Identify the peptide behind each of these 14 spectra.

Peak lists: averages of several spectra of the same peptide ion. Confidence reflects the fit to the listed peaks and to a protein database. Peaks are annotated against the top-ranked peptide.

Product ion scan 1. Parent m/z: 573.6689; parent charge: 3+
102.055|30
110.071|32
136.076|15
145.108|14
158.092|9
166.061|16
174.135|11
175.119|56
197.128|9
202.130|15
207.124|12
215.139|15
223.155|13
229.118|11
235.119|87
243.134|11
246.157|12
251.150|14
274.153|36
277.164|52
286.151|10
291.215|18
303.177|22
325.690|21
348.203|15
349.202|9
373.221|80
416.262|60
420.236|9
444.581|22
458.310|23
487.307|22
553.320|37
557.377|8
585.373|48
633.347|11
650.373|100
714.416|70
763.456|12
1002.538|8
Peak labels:
* 175.119 = y1 +R
* 303.177 = y2 +Q
* 416.262 = y3 +I
* 553.320 = y4 +H
* 277.164 = y4++
* 650.373 = y5 +P
* 325.690 = y5++
* 763.456 = y6 +L
* 274.153 = b1 +(itraq4)-E
* 373.221 = b2 +V
* 585.373 = b4 +LV
* 714.416 = b5 +E
* 158.092 = y1-NH3
* 286.151 = y2-NH3
* 633.347 = y5-NH3
* 246.157 = a1
* 458.310 = a3
* 557.377 = a4
* 207.124 = int. PH-CO
* 215.139 = int. EL-CO
* 223.155 = int. HI-CO
* 229.118 = int. VE
* 235.119 = int. PH
* 243.134 = int. EL
* 251.150 = int. HI
* 348.203 = int. LPH
* 102.055 = Imm-E
* 110.071 = Imm-H
* 145.108 = tag ion
What it could be:
1. (itraq4)-EVLVELELPHIQR (prob. 99%)
Mods: an iTRAQ 4-plex tag on the N-terminus | Intensity explained: 86% | Residues whose order the peaks leave open: L3-V4, L6-E7

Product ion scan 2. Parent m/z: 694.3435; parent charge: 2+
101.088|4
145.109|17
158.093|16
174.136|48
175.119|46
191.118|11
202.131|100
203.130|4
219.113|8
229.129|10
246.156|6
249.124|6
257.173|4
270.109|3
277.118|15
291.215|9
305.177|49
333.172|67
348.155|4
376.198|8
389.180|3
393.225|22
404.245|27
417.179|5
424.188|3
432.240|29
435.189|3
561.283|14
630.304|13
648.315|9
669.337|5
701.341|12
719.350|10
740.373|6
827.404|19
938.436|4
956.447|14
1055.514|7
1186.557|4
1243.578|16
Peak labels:
* 175.119 = y1 +R
* 246.156 = y2 +A
* 393.225 = y3 +F
* 669.337 = y5 +FE
* 740.373 = y6 +A
* 827.404 = y7 +S
* 956.447 = y8 +E
* 1055.514 = y9 +V
* 1186.557 = y10 +M
* 202.131 = b1 +(itraq4)-G
* 333.172 = b2 +M
* 432.240 = b3 +V
* 561.283 = b4 +E
* 648.315 = b5 +S
* 719.350 = b6 +A
* 158.093 = y1-NH3
* 229.129 = y2-NH3
* 376.198 = y3-NH3
* 938.436 = y8-H2O
* 630.304 = b5-H2O
* 701.341 = b6-H2O
* 174.136 = a1
* 305.177 = a2
* 404.245 = a3
* 191.118 = int. AF-CO
* 219.113 = int. AF
* 249.124 = int. FE-CO
* 277.118 = int. FE
* 348.155 = int. AFE
* 424.188 = int. FEF
* 435.189 = int. ESAF
* 145.109 = tag ion
What it could be:
1. (itraq4)-GMVESAFEFAR (prob. 99%)
Mods: an iTRAQ 4-plex tag on the N-terminus | Intensity explained: 93% | From protein: 4-hydroxy-3-methylbut-2-en-1-yl diphosphate synthase (ferredoxin), chloroplastic (ISPG, F4K0E8) | Protein's organism: Arabidopsis thaliana | Residues whose order the peaks leave open: F7-E8

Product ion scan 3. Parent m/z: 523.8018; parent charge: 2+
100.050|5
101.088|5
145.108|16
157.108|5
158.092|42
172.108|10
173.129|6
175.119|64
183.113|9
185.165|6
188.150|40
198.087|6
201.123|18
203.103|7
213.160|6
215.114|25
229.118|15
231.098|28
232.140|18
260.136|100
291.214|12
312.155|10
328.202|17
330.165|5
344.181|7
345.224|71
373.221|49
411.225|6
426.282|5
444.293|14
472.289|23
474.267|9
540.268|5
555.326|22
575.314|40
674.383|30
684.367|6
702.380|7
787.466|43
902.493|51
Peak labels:
* 175.119 = y1 +R
* 232.140 = y2 +G
* 345.224 = y3 +L
* 474.267 = y4 +E
* 575.314 = y5 +T
* 674.383 = y6 +V
* 787.466 = y7 +L
* 260.136 = b1 +(itraq4)-D
* 373.221 = b2 +L
* 472.289 = b3 +V
* 702.380 = b5 +TE
* 157.108 = y1-H2O
* 158.092 = y1-NH3
* 215.114 = y2-NH3
* 328.202 = y3-NH3
* 555.326 = b4-H2O
* 684.367 = b5-H2O
* 444.293 = a3
* 173.129 = int. VT-CO
* 183.113 = int. VT-H2O
* 185.165 = int. LV-CO
* 201.123 = int. VT
* 203.103 = int. TE-CO
* 213.160 = int. LV
* 231.098 = int. TE
* 312.155 = int. VTE-H2O
* 330.165 = int. VTE
* 344.181 = int. TEL
* 145.108 = tag ion
What it could be:
1. (itraq4)-DLVTELGR (prob. 99%)
Mods: an iTRAQ 4-plex tag on the N-terminus | Intensity explained: 81% | From protein: MAR-binding filament-like protein 1 (MFP1, Q9LW85) | Protein's organism: Arabidopsis thaliana | Residues whose order the peaks leave open: none

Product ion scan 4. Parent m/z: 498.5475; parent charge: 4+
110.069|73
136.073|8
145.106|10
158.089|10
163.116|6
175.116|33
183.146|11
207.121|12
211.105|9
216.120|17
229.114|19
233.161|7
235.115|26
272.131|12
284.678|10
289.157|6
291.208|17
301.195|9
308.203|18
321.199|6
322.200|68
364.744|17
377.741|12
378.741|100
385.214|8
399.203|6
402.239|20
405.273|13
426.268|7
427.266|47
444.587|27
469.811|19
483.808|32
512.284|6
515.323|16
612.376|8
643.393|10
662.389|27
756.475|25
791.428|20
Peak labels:
* 175.116 = y1 +R
* 289.157 = y2 +N
* 402.239 = y3 +L
* 515.323 = y4 +I
* 662.389 = y5 +F
* 791.428 = y6 +E
* 643.393 = b3 +(itraq4)-PK(itraq4)E
* 322.200 = b3++
* 756.475 = b4 +I
* 378.741 = b4++
* 427.266 = b5++ +P
* 483.808 = b6++ +L
* 158.089 = y1-NH3
* 272.131 = y2-NH3
* 385.214 = y3-NH3
* 207.121 = int. PH-CO
* 235.115 = int. PH
* 612.376 = int. K(itraq4)EIP
* 110.069 = Imm-H
* 145.106 = tag ion
What it could be:
1. (itraq4)-PK(itraq4)EIPLPHEFILNR (prob. 99%)
Mods: an iTRAQ 4-plex tag on the N-terminus and an iTRAQ 4-plex tag on K2 | Intensity explained: 70% | From protein: Photosystem I P700 chlorophyll a apoprotein A1 (psaA, P56766) | Protein's organism: Arabidopsis thaliana | Residues whose order the peaks leave open: P1-E3, P7-H8

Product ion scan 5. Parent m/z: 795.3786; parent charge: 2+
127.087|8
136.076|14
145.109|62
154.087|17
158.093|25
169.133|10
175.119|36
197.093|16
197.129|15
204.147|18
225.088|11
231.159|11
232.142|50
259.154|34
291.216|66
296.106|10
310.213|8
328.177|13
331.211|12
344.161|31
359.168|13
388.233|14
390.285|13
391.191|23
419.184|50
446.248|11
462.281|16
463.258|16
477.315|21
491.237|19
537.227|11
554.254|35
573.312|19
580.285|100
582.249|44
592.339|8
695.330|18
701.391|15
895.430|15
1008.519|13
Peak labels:
* 175.119 = y1 +R
* 232.142 = y2 +G
* 580.285 = y6
* 1008.519 = y10
* 259.154 = b1 +(itraq4)-N
* 419.184 = b2 +C(cam)
* 582.249 = b3 +Y
* 695.330 = b4 +I
* 158.093 = y1-NH3
* 359.168 = y4-NH3
* 231.159 = a1
* 391.191 = a2
* 554.254 = a3
* 136.076 = Imm-Y
* 145.109 = tag ion
What it could be:
1. (itraq4)-NC(cam)YIVTDGFSGGR (prob. 99%)
Mods: an iTRAQ 4-plex tag on the N-terminus and carbamidomethylation on C2 | Intensity explained: 56% | From protein: Calcium sensing receptor, chloroplastic (CAS, Q9FN48) | Protein's organism: Arabidopsis thaliana | Residues whose order the peaks leave open: V5-D7, G8-G11

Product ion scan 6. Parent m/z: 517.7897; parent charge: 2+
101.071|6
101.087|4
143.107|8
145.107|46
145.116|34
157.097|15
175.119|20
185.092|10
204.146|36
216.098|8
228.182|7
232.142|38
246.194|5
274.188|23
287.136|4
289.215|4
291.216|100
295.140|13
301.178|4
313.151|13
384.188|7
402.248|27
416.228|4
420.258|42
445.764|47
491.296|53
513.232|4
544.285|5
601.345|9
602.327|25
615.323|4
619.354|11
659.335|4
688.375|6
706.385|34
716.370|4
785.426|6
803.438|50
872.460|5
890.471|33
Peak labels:
* 291.216 = y1 +K(itraq4)
* 420.258 = y2 +E
* 491.296 = y3 +A
* 619.354 = y4 +Q
* 706.385 = y5 +S
* 803.438 = y6 +P
* 232.142 = b1 +(itraq4)-S
* 416.228 = b3 +PS
* 544.285 = b4 +Q
* 615.323 = b5 +A
* 274.188 = y1-NH3
* 402.248 = y2-H2O
* 601.345 = y4-H2O
* 602.327 = y4-NH3
* 301.178 = y4-H2O++
* 688.375 = y5-H2O
* 785.426 = y6-H2O
* 204.146 = a1
* 157.097 = int. PS-CO
* 185.092 = int. PS
* 216.098 = int. SQ
* 287.136 = int. SQA
* 295.140 = int. PSQ-H2O
* 313.151 = int. PSQ
* 384.188 = int. PSQA
* 513.232 = int. PSQAE
* 101.071 = Imm-Q
* 145.107 = tag ion
What it could be:
1. (itraq4)-SPSQAEK(itraq4) (prob. 99%)
Mods: an iTRAQ 4-plex tag on the N-terminus and an iTRAQ 4-plex tag on K7 | Intensity explained: 78% | From protein: Oxygen-evolving enhancer protein 3-1, chloroplastic (PSBQ1, Q9XFT3) | Protein's organism: Arabidopsis thaliana | Residues whose order the peaks leave open: none

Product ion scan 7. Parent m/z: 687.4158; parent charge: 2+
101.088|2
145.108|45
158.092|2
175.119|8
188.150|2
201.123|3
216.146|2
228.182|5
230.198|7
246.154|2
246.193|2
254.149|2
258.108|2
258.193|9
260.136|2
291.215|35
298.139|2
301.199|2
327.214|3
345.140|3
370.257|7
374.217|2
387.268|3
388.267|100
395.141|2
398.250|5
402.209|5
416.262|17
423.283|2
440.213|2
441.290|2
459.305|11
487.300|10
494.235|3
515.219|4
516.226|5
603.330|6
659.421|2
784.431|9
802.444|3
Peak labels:
* 291.215 = y1 +K(itraq4)
* 388.267 = y2 +P
* 459.305 = y3 +A
* 659.421 = y5 +SL
* 258.193 = b1 +(itraq4)-I
* 416.262 = b3 +SA
* 487.300 = b4 +A
* 802.444 = b7 +DLS
* 370.257 = y2-H2O
* 441.290 = y3-H2O
* 327.214 = b2-H2O
* 398.250 = b3-H2O
* 784.431 = b7-H2O
* 230.198 = a1
* 201.123 = int. LS
* 258.108 = int. AAD
* 345.140 = int. SAAD
* 145.108 = tag ion
What it could be:
1. (itraq4)-ISAADLSLAPK(itraq4) (prob. 99%)
Mods: an iTRAQ 4-plex tag on the N-terminus and an iTRAQ 4-plex tag on K11 | Intensity explained: 81% | From protein: Glutathione S-transferase DHAR3, chloroplastic (DHAR3, Q8LE52) | Protein's organism: Arabidopsis thaliana | Residues whose order the peaks leave open: S2-A3, D5-L6

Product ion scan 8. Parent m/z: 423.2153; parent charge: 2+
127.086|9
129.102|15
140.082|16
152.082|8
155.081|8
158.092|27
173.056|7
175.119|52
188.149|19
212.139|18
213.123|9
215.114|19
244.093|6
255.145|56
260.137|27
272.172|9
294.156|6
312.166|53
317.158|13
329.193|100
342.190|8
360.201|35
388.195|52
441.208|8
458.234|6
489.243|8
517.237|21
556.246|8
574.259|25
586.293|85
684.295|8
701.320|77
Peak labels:
* 175.119 = y1 +R
* 272.172 = y2 +P
* 329.193 = y3 +G
* 458.234 = y4 +E
* 586.293 = y6 +GA
* 260.137 = b1 +(itraq4)-D
* 317.158 = b2 +G
* 388.195 = b3 +A
* 517.237 = b4 +E
* 574.259 = b5 +G
* 158.092 = y1-NH3
* 255.145 = y2-NH3
* 312.166 = y3-NH3
* 441.208 = y4-NH3
* 556.246 = b5-H2O
* 360.201 = a3
* 489.243 = a4
* 127.086 = int. GP-CO
* 155.081 = int. GP
What it could be:
1. (itraq4)-DGAEGPR (prob. 99%)
Mods: an iTRAQ 4-plex tag on the N-terminus | Intensity explained: 74% | From protein: Rhodanese-like domain-containing protein 4, chloroplastic (STR4, Q9M158) | Protein's organism: Arabidopsis thaliana | Residues whose order the peaks leave open: none

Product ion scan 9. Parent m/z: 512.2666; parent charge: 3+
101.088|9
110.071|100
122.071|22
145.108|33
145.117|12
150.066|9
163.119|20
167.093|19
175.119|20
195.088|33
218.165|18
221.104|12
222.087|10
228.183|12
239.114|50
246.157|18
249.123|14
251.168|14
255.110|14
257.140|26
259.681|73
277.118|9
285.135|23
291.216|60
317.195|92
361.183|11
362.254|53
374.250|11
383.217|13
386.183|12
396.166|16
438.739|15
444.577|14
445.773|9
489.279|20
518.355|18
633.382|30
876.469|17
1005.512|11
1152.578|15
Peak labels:
* 291.216 = y1 +K(itraq4)
* 362.254 = y2 +A
* 518.355 = y3 +R
* 259.681 = y3++
* 633.382 = y4 +D
* 317.195 = y4++
* 876.469 = y7 +AGD
* 438.739 = y7++
* 1005.512 = y8 +E
* 1152.578 = y9 +F
* 246.157 = b1 +(itraq4)-T
* 383.217 = b2 +H
* 251.168 = y3-NH3++
* 218.165 = a1
* 249.123 = int. FE-CO
* 257.140 = int. HF-CO
* 277.118 = int. FE
* 285.135 = int. HF
* 110.071 = Imm-H
* 145.108 = tag ion
What it could be:
1. (itraq4)-THFEAGDDRAK(itraq4) (prob. 99%)
Mods: an iTRAQ 4-plex tag on the N-terminus and an iTRAQ 4-plex tag on K11 | Intensity explained: 66% | From protein: Photosystem I reaction center subunit V, chloroplastic (PSAG, Q9S7N7) | Protein's organism: Arabidopsis thaliana | Residues whose order the peaks leave open: A5-D7

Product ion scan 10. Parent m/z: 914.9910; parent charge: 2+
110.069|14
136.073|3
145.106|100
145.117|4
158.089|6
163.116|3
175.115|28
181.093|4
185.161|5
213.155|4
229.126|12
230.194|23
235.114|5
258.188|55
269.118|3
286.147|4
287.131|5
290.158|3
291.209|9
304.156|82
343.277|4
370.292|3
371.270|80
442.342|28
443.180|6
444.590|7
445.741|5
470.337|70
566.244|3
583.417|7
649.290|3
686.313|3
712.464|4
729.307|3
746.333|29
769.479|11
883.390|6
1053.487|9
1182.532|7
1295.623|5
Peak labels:
* 175.115 = y1 +R
* 304.156 = y2 +E
* 566.244 = y4 +FD
* 258.188 = b1 +(itraq4)-I
* 371.270 = b2 +L
* 470.337 = b3 +V
* 583.417 = b4 +I
* 712.464 = b5 +E
* 769.479 = b6 +G
* 158.089 = y1-NH3
* 286.147 = y2-H2O
* 287.131 = y2-NH3
* 649.290 = y5-CH4SO
* 746.333 = y6-CH4SO
* 883.390 = y7-CH4SO
* 1053.487 = y9-CH4SO
* 1182.532 = y10-CH4SO
* 1295.623 = y11-CH4SO
* 230.194 = a1
* 343.277 = a2
* 442.342 = a3
* 185.161 = int. LV-CO
* 213.155 = int. LV
* 235.114 = int. HP
* 110.069 = Imm-H
* 145.106 = tag ion
What it could be:
1. (itraq4)-ILVIEGLHPM(ox)FDER (prob. 99%)
Mods: an iTRAQ 4-plex tag on the N-terminus and oxidation on M10 | Intensity explained: 90% | From protein: Phosphoribulokinase, chloroplastic (At1g32060, P25697) | Protein's organism: Arabidopsis thaliana | Residues whose order the peaks leave open: L7-M10, F11-D12

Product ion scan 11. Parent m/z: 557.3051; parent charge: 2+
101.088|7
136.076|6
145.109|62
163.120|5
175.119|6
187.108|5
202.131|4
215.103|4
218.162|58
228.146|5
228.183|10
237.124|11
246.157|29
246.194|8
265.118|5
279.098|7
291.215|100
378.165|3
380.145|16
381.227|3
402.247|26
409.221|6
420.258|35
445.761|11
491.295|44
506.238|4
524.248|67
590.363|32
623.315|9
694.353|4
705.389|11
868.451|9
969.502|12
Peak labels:
* 291.215 = y1 +K(itraq4)
* 420.258 = y2 +E
* 491.295 = y3 +A
* 590.363 = y4 +V
* 705.389 = y5 +D
* 868.451 = y6 +Y
* 246.157 = b1 +(itraq4)-T
* 409.221 = b2 +Y
* 524.248 = b3 +D
* 623.315 = b4 +V
* 694.353 = b5 +A
* 402.247 = y2-H2O
* 506.238 = b3-H2O
* 218.162 = a1
* 381.227 = a2
* 187.108 = int. DV-CO
* 215.103 = int. DV
* 279.098 = int. YD
* 378.165 = int. YDV
* 136.076 = Imm-Y
* 145.109 = tag ion
What it could be:
1. (itraq4)-TYDVAEK(itraq4) (prob. 99%)
Mods: an iTRAQ 4-plex tag on the N-terminus and an iTRAQ 4-plex tag on K7 | Intensity explained: 84% | Residues whose order the peaks leave open: none

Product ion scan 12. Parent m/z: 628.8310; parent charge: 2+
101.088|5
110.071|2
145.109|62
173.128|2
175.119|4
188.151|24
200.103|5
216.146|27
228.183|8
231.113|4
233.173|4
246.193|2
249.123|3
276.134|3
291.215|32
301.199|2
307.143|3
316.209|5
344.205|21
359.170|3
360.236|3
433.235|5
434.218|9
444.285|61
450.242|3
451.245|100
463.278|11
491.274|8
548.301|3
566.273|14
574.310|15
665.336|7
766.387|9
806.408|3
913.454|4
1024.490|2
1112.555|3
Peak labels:
* 291.215 = y1 +K(itraq4)
* 451.245 = y2 +C(cam)
* 566.273 = y3 +D
* 665.336 = y4 +V
* 766.387 = y5 +T
* 913.454 = y6 +F
* 216.146 = b1 +(itraq4)-A
* 344.205 = b2 +Q
* 491.274 = b3 +F
* 806.408 = b6 +TVD
* 433.235 = y2-H2O
* 434.218 = y2-NH3
* 1024.490 = y7-NH3
* 574.310 = b4-H2O
* 188.151 = a1
* 316.209 = a2
* 463.278 = a3
* 231.113 = int. FT-H2O
* 249.123 = int. FT
* 276.134 = int. QF
* 145.109 = tag ion
What it could be:
1. (itraq4)-AQFTVDC(cam)K(itraq4) (prob. 99%)
Mods: an iTRAQ 4-plex tag on the N-terminus, carbamidomethylation on C7 and an iTRAQ 4-plex tag on K8 | Intensity explained: 76% | From protein: Trigger factor-like protein TIG, Chloroplastic (TIG, Q8S9L5) | Protein's organism: Arabidopsis thaliana | Residues whose order the peaks leave open: none

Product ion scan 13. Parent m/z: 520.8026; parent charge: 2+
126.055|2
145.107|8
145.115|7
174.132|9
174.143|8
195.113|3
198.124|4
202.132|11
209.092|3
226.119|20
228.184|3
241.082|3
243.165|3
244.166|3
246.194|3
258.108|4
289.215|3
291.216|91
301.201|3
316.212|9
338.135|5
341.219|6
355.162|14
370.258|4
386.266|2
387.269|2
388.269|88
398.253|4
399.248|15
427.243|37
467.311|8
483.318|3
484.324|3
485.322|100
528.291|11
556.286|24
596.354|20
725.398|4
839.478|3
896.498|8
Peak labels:
* 291.216 = y1 +K(itraq4)
* 388.269 = y2 +P
* 485.322 = y3 +P
* 839.478 = y6 +PQE
* 202.132 = b1 +(itraq4)-G
* 427.243 = b3 +PQ
* 556.286 = b4 +E
* 370.258 = y2-H2O
* 467.311 = y3-H2O
* 596.354 = y4-H2O
* 725.398 = y5-NH3
* 399.248 = a3
* 528.291 = a4
* 195.113 = int. PP
* 198.124 = int. PQ-CO
* 226.119 = int. PQ
* 258.108 = int. QE
* 355.162 = int. PQE
* 145.107 = tag ion
What it could be:
1. (itraq4)-GPQEPPK(itraq4) (prob. 99%)
Mods: an iTRAQ 4-plex tag on the N-terminus and an iTRAQ 4-plex tag on K7 | Intensity explained: 83% | Residues whose order the peaks leave open: P2-Q3

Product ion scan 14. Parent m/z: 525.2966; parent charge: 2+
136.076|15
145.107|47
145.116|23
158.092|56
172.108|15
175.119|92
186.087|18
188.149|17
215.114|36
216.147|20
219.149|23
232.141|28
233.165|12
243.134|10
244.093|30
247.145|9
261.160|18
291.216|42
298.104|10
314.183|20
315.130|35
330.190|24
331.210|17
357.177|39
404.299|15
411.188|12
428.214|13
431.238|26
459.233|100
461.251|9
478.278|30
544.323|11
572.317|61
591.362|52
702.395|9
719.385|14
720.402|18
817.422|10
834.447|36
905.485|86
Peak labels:
* 175.119 = y1 +R
* 232.141 = y2 +G
* 331.210 = y3 +V
* 478.278 = y4 +F
* 591.362 = y5 +L
* 720.402 = y6 +E
* 834.447 = y7 +N
* 216.147 = b1 +(itraq4)-A
* 330.190 = b2 +N
* 459.233 = b3 +E
* 572.317 = b4 +L
* 719.385 = b5 +F
* 158.092 = y1-NH3
* 215.114 = y2-NH3
* 314.183 = y3-NH3
* 461.251 = y4-NH3
* 702.395 = y6-H2O
* 817.422 = y7-NH3
* 188.149 = a1
* 431.238 = a3
* 544.323 = a4
* 219.149 = int. FV-CO
* 233.165 = int. LF-CO
* 243.134 = int. EL
* 244.093 = int. NE
* 247.145 = int. FV
* 261.160 = int. LF
* 357.177 = int. NEL
* 145.107 = tag ion
What it could be:
1. (itraq4)-ANELFVGR (prob. 99%)
Mods: an iTRAQ 4-plex tag on the N-terminus | Intensity explained: 75% | From protein: Photosystem II 22 kDa protein, chloroplastic (PSBS, Q9XF91) | Protein's organism: Arabidopsis thaliana | Residues whose order the peaks leave open: none

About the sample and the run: Derived from Arabidopsis thaliana. Spectra were acquired by HCD fragmentation.